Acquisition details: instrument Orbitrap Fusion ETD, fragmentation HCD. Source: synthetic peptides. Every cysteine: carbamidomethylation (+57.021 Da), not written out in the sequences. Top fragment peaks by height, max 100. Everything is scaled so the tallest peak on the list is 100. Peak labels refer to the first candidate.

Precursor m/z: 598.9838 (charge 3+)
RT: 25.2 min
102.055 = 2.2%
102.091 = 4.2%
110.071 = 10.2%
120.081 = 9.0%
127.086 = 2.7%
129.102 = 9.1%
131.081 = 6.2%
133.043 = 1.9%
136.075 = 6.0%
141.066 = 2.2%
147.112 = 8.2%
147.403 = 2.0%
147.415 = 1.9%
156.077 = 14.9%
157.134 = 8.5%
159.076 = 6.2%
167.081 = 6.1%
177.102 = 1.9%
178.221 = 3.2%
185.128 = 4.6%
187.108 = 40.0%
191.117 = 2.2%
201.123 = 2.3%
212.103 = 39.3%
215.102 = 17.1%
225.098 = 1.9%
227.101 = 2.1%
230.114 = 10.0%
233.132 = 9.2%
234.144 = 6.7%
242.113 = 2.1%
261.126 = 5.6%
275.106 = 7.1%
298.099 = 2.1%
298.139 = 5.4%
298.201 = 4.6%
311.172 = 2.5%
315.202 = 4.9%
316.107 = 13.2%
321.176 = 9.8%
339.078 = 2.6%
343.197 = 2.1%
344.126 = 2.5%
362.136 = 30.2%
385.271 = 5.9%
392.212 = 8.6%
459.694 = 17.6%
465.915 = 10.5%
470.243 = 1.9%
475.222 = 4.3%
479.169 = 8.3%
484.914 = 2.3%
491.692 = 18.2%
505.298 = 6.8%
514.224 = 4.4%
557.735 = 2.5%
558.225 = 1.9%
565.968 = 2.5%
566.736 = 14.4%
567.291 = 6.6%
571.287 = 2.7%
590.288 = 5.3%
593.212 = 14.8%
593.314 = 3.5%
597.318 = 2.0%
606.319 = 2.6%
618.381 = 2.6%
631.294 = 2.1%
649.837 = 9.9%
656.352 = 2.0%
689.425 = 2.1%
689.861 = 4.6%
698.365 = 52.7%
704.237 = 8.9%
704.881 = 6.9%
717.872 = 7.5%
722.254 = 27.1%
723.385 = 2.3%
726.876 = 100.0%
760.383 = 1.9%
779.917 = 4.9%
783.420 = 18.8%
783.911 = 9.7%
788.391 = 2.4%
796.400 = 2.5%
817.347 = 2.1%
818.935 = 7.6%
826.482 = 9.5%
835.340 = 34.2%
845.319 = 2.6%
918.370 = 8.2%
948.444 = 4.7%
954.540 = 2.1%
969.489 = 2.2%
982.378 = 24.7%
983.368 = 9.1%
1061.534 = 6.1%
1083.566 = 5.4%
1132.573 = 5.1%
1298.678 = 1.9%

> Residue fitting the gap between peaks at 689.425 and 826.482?
Subtraction gives 137.057, which matches the residue mass of histidine (H) (137.059).

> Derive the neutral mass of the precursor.
1793.930 Da, calculated as (m/z − 1.00728) × 3.

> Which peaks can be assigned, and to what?
mz,ion
147.112,y1
234.144,y2
321.176,y3
392.212,y4
505.298,y5
618.381,y6
689.425,y7
826.482,y8
954.540,y9
1083.566,y10
606.319,y11++
1298.678,y12
649.837,y12++
698.365,y13++
726.876,y14++
783.420,y15++
818.935,y16++
159.076,b2
230.114,b3
343.197,b4
129.102,y1-H2O
597.318,y11-H2O++
689.861,y13-NH3++
717.872,y14-H2O++
141.066,b2-H2O
212.103,b3-H2O
131.081,a2
315.202,a4
593.314,prec-NH3+++
242.113,internal GPS
102.055,imm(E)
110.071,imm(H)
783.911,y15++ iso1

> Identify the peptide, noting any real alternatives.
ASALGPSQEQHAILASSK (confidence 99%)

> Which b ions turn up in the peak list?
b2, b3 and b4.

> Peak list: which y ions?
y1, y2, y3, y4, y5, y6, y7, y8, y9, y10, y11, y12, y13, y14, y15 and y16.

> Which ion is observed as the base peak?
That peak, m/z 726.876, is y14++: the last 14 residues (GPSQEQHAILASSK), charge 2+.

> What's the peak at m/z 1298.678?
The peak at m/z 1298.678 comes from y12, that is, the last 12 residues (SQEQHAILASSK), charge 1+.